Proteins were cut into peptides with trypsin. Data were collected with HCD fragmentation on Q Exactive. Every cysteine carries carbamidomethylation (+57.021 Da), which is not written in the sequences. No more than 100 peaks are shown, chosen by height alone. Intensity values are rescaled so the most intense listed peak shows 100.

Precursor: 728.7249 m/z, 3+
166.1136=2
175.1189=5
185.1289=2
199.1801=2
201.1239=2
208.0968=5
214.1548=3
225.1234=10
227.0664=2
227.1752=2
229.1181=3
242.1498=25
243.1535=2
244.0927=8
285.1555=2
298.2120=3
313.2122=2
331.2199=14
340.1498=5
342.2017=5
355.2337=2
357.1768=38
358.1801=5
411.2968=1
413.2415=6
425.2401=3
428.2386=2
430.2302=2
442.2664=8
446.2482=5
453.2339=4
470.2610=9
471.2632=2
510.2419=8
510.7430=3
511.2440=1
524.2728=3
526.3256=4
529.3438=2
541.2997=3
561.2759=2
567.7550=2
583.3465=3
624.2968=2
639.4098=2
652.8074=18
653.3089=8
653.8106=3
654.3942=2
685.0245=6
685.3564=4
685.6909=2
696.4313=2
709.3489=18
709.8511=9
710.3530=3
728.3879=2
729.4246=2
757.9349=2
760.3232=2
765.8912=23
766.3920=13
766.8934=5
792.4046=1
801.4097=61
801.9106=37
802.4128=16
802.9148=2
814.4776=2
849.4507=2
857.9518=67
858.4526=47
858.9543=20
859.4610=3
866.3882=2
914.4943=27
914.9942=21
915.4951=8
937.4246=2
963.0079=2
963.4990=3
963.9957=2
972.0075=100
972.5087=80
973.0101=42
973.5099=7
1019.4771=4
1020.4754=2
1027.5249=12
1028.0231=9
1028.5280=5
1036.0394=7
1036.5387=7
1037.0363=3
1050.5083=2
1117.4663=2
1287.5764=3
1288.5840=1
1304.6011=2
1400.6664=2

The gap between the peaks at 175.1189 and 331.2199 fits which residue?
The match is arginine (R): gap 156.1010, residue mass 156.1011.

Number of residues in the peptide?
The peptide is 19 residues long.

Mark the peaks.
mz,ion
175.1189,y1 +R
331.2199,y2 +R
166.1136,y2++
446.2482,y3 +D
561.2759,y4 +D
1019.4771,y8
510.2419,y8++
567.7550,y9++ +D
624.2968,y10++ +L
1304.6011,y11 +G
652.8074,y11++
709.3489,y12++ +L
765.8912,y13++ +I
801.4097,y14++ +A
857.9518,y15++ +I
914.4943,y16++ +I
972.0075,y17++ +D
1036.0394,y18++ +Q
242.1498,b2 +LQ
357.1768,b3 +D
470.2610,b4 +I
583.3465,b5 +I
313.2122,y2-H2O
428.2386,y3-H2O
760.3232,y6-NH3
1117.4663,y9-NH3
1287.5764,y11-NH3
1400.6664,y12-NH3
792.4046,y14-H2O++
963.0079,y17-H2O++
963.4990,y17-NH3++
1027.5249,y18-NH3++
225.1234,b2-NH3
340.1498,b3-NH3
453.2339,b4-NH3
214.1548,a2
442.2664,a4
185.1289,internal IA
199.1801,internal II-CO
201.1239,internal LS
227.1752,internal II
229.1181,internal DI
244.0927,internal QD
298.2120,internal IIA
342.2017,internal DII
355.2337,internal AILG
411.2968,internal IIAI
413.2415,internal DIIA
243.1535,b2 isotope
358.1801,b3 isotope
471.2632,b4 isotope
510.7430,y8++ isotope
511.2440,y8++ 2nd isotope
653.3089,y11++ isotope
653.8106,y11++ 2nd isotope
709.8511,y12++ isotope
710.3530,y12++ 2nd isotope
766.3920,y13++ isotope
766.8934,y13++ 2nd isotope
801.9106,y14++ isotope
802.4128,y14++ 2nd isotope
802.9148,y14++ 3rd isotope
858.4526,y15++ isotope
858.9543,y15++ 2nd isotope
859.4610,y15++ 3rd isotope
914.9942,y16++ isotope
915.4951,y16++ 2nd isotope
963.9957,y17-NH3++ isotope
972.5087,y17++ isotope
973.0101,y17++ 2nd isotope
973.5099,y17++ 3rd isotope
1020.4754,y8 isotope
1028.0231,y18-NH3++ isotope
1028.5280,y18-NH3++ 2nd isotope
1036.5387,y18++ isotope
1037.0363,y18++ 2nd isotope
1288.5840,y11-NH3 isotope

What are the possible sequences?
LQDIIAILGLDELSEDDRR
Confidence: 99%
Other candidates: none

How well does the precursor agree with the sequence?
Expected m/z 728.7217; deviation +4.3 ppm.

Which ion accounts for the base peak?
The annotation at m/z 972.0075 is y17++, which stands for the last 17 residues (DIIAILGLDELSEDDRR), charge 2+.

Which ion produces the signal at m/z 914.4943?
The identity of the m/z 914.4943 peak is y16++: the last 16 residues (IIAILGLDELSEDDRR), charge 2+.

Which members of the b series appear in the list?
b2, b3, b4 and b5.